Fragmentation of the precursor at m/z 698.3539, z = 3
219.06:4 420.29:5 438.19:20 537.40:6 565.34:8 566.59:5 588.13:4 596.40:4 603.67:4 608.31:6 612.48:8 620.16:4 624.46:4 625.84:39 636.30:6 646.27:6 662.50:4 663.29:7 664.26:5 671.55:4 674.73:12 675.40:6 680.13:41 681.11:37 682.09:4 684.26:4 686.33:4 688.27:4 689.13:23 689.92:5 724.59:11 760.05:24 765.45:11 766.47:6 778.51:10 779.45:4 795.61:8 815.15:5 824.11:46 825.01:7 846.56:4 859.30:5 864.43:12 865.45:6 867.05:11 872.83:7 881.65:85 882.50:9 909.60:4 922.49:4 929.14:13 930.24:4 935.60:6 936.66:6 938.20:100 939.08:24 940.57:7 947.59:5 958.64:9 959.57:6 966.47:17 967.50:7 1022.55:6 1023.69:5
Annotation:
- b2, 219.06
- y11^2, 624.46
- y18^3, 625.84
- b7, 646.27
- y19^3, 674.73
- y12-H2O^2 or b14-NH3^2, 680.13
- y12^2, 689.13
- y13^2, 724.59
- y14^2, 760.05
- y15^2, 795.61
- y16^2, 824.11
- b9, 846.56
- b17^2, 867.05
- y17^2, 881.65
- y18-H2O^2, 929.14
- y18^2, 938.20
Top candidate: AFLDGAAAEDKNATNKDLTK
Certainty: 99%
Alternative assignments: none
Molecular formula: C89H145N25O33 | Calculated monoisotopic mass: 2092.0437 Da | Intensity explained: 55% | Cleavages seen: 10 of 19 | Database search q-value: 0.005 | Precursor neutral mass: 2092.040 Da | Stretches of unproven order: D10-D17, L18-K20

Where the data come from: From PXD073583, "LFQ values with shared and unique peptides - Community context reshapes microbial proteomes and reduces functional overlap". Synthetic consortia of gut-derived bacteria were grown as single cultures, pairwise cultures and four-member communities in YCFA medium with wheat straw fiber or fructose as the carbon source. Proteomes of cell pellets and supernatants were profiled to test how community partners, versus carbon source, shape each species' protein abundance and functional overlap. Recorded for this sample: medium: YCFA medium. The digestion used trypsin. Fragment ions were generated by CID. MS2 resolution: low (0.5 m/z tolerance).